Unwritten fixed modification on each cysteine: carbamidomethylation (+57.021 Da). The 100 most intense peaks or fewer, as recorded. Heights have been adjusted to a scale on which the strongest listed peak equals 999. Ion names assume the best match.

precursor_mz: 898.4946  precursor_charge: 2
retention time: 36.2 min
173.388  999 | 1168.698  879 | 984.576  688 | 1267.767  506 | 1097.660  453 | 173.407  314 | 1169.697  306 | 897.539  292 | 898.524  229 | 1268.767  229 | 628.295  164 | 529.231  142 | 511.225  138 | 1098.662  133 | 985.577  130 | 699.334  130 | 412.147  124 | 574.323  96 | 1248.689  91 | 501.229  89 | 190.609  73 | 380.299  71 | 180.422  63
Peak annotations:
412.147: b5-H2O
501.229: a6
529.231: b6
574.323: y6
628.295: b7
699.334: b8
984.576: y10
985.577: y10 M+1
1097.660: y11
1098.662: y11 M+1
1168.698: y12
1169.697: y12 M+1
1267.767: y13
1268.767: y13 M+1
ID: AAN(+0.98)GDVVAISPIIAGEAVK
ID confidence: 85%
Modifications: deamidation on N3
Formula: C79H134N20O27
Monoisotopic mass: 1794.9727 Da
Error: +1.1 ppm
Bond coverage: 5 of 18
Measured neutral mass: 1794.975 Da
Order not shown by the fragments: A1-V6, S10-I13, A14-K19

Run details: Sample organism: Ferrimicrobium acidiphilum DSM 19497. Recorded for this sample: run type: fraction series; strain: DSM 19497; material: cells; fraction: basic reverse phase fraction 08. Proteolysis: trypsin. Recorded with HCD fragmentation (instrument: Orbitrap Fusion).